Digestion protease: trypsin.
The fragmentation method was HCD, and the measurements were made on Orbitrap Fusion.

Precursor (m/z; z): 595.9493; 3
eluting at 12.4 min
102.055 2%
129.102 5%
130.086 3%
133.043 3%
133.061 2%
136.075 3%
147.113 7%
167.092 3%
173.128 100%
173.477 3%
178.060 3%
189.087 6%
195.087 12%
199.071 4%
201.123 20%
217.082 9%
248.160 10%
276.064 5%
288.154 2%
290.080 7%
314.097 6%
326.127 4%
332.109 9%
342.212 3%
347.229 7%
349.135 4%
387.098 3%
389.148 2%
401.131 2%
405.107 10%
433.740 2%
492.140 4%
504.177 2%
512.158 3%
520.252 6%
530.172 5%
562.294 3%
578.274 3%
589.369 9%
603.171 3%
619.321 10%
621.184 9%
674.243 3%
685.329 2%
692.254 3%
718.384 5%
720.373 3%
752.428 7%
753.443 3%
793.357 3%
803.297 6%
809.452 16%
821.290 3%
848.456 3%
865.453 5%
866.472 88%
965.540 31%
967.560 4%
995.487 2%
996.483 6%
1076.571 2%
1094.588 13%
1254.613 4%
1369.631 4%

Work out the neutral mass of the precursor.
The value is 1784.826 Da, the product of (m/z − 1.00728) and 3.

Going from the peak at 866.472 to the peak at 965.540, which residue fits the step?
Here the gap is 99.068, a match for valine (V) with its residue mass of 99.068.

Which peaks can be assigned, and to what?
147.113 y1, 248.160 y2, 347.229 y3, 589.369 y4, 752.428 y5, 809.452 y6, 866.472 y7, 433.740 y7^2, 965.540 y8, 1094.588 y9, 1254.613 y10, 1369.631 y11, 685.329 y11^2, 793.357 y13^2, 201.123 b2, 288.154 b3, 692.254 b6, 821.290 b7, 129.102 y1-H2O, 130.086 y1-NH3, 848.456 y7-H2O, 1076.571 y9-H2O, 674.243 b6-H2O, 803.297 b7-H2O, 173.128 a2, 189.087 internal SE-CO, 199.071 internal SE-H2O, 217.082 internal SE, 276.064 internal DC(+57.02), 290.080 internal C(+57.02)E, 314.097 internal SED-H2O, 332.109 internal SED, 342.212 internal K(+114.04)V, 387.098 internal EDC(+57.02)-H2O, 389.148 internal C(+57.02)EV, 405.107 internal EDC(+57.02), 492.140 internal SEDC(+57.02), 504.177 internal DC(+57.02)EV, 520.252 internal GGYK(+114.04), 562.294 internal GYK(+114.04)V, 102.055 imm(E), 133.043 imm(C(cam)), 136.075 imm(Y)

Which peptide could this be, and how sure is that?
SLSEDC(+57.02)EVGGYK(+114.04)VTK, probability 0.99

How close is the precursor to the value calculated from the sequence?
The theoretical value, m/z 595.9490, yields a relative error of +0.6 ppm.

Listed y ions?
y1, y2, y3, y4, y5, y6, y7, y8, y9, y10, y11 and y13.